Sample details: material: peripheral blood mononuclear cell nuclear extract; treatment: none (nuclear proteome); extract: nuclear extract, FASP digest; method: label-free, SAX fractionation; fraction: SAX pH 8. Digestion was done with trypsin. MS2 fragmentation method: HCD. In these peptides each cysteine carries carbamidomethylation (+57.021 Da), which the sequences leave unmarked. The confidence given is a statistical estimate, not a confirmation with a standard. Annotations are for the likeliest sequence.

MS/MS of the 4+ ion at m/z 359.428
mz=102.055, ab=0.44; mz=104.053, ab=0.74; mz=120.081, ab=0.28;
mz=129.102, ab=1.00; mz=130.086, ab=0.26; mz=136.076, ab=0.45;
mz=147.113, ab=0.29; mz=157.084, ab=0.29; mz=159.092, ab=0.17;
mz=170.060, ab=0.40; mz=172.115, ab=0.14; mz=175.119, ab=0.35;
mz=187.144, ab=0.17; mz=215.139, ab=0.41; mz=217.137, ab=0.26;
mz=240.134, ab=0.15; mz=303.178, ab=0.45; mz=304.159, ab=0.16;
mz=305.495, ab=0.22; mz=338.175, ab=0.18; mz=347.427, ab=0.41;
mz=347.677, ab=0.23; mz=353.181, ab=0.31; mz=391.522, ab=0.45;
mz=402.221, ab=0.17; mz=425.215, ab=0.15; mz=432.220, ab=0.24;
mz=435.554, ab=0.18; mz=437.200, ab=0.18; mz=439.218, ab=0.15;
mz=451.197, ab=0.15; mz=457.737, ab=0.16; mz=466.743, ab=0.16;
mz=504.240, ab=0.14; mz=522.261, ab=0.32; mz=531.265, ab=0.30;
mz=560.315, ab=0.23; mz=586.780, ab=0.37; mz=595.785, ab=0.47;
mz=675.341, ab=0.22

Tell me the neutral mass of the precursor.
The calculation (m/z − 1.00728) × 4 returns 1433.683 Da.

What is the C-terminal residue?
Arginine [R].

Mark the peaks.
175.119 y1 +R | 303.178 y2 +Q | 432.220 y3 +E | 560.315 y4 +K | 675.341 y5 +D | 338.175 y5++ | 402.221 y6++ +K | 466.743 y7++ +E | 531.265 y8++ +E | 595.785 y9++ +E | 457.737 y7-H2O++ | 522.261 y8-H2O++ | 586.780 y9-H2O++ | 217.137 a2 | 102.055 immonium E | 104.053 immonium M

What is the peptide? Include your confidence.
1) MLEEEKDKEQR [0.99]

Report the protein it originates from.
Ubinuclein-1 (UBN1, Q9NPG3), residues 478 to 488.

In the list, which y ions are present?
y1, y2, y3, y4, y5, y6, y7, y8 and y9.

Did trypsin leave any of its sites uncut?
Cleavage was missed after K6 and K8, for a total of 2.